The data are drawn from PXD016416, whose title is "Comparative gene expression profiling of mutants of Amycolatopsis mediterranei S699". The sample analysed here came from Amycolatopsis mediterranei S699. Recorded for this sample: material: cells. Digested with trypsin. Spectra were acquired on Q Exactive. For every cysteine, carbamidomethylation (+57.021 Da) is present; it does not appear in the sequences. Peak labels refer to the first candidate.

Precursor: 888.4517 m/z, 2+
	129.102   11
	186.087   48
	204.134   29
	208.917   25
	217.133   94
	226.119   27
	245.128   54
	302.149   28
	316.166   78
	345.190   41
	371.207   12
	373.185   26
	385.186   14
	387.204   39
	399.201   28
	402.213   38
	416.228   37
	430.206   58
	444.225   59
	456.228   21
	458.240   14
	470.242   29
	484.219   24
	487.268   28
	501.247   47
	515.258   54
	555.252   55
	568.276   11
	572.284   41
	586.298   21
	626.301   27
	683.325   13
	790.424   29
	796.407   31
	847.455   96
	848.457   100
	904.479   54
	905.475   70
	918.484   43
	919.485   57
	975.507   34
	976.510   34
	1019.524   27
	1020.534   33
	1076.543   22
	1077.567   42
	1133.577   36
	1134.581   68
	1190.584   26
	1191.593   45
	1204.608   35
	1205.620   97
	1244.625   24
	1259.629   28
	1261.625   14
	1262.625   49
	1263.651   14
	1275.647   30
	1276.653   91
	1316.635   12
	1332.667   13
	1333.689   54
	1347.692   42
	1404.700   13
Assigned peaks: no ion series assigned
Proposed peptide: no peptide assigned
Precursor neutral mass: 1774.889 Da